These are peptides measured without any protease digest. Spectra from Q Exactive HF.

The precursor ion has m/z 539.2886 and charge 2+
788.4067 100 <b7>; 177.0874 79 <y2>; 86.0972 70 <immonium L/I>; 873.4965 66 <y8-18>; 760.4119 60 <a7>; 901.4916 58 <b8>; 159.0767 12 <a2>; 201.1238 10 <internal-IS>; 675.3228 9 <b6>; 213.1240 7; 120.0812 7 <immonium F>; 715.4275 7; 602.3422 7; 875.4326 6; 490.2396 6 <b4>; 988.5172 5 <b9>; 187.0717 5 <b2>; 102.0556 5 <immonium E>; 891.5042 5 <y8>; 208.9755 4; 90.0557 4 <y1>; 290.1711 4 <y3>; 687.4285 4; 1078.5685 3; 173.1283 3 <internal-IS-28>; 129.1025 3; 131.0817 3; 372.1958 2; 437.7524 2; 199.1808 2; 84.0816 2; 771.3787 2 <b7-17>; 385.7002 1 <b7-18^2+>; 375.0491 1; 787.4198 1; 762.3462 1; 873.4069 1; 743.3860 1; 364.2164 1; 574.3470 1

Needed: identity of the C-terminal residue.
That is alanine (A).

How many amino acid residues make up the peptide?
Number of residues: 10.

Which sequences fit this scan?
GEFRQGLISA
Match confidence: 99%

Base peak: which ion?
For m/z 788.4067, the assignment is b7: the first 7 residues (GEFRQGL), charge 1+.

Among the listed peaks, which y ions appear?
y1, y2, y3 and y8.

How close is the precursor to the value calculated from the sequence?
Using the theoretical m/z of 539.2880, one obtains an error of +1.1 ppm.